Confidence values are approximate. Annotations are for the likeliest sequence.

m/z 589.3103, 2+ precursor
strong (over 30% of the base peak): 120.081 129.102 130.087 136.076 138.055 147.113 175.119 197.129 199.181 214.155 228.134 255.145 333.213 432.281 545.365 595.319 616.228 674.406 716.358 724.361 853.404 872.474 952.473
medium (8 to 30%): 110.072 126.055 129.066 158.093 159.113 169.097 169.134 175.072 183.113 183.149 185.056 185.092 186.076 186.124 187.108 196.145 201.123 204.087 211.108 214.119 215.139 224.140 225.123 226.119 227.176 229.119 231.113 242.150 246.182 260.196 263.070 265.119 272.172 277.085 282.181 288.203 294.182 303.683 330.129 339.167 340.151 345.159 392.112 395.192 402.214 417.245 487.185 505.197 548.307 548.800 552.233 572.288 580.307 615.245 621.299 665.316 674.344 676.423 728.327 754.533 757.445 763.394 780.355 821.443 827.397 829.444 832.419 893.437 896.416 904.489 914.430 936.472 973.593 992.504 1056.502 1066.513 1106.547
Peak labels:
147.113: y1+
246.182: y2+
333.213: y3+
432.281: y4+
545.365: y5+
674.406: y6+
821.443: y7+
936.472: y8+
242.150: b2+
129.102: y1-H2O+
130.087: y1-NH3+
757.445: y7-CH4SO+
872.474: y8-CH4SO+
224.140: b2-H2O+
225.123: b2-NH3+
339.167: b3-H2O+
340.151: b3-NH3+
487.185: b4-NH3+
615.245: b5-H2O+
616.228: b5-NH3+
728.327: b6-H2O+
827.397: b7-H2O+
914.430: b8-H2O+
214.155: a2+
580.307: p-H2O++
392.112: internal DM(+15.99)E
505.197: internal LDM(+15.99)E
Matches:
1. QLDM(+15.99)ELVSVK (prob. 99%)
PTMs: oxidation on M4; Molecular formula: C50H88N12O18S; Precursor error: +0.0 ppm; Bonds covered: 8 of 9; Organism: Homo sapiens; Observed mass: 1176.606 Da
Likely also present: ILAGDKNYITM(+15.99)DELR (3+), giving y1+ 175.119, b2+ 227.176, y2+ 288.203, y3+ 417.245, y6+ 780.355, y7+ 893.437, y8+ 1056.502

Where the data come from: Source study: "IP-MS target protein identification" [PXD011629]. The sample: material: SDS-PAGE gel band of immunoprecipitate; treatment: immunoprecipitation with monoclonal antibody; extract: antibody pull-down, in-gel digest. Proteins were cut into peptides with trypsin. Fragmentation = HCD.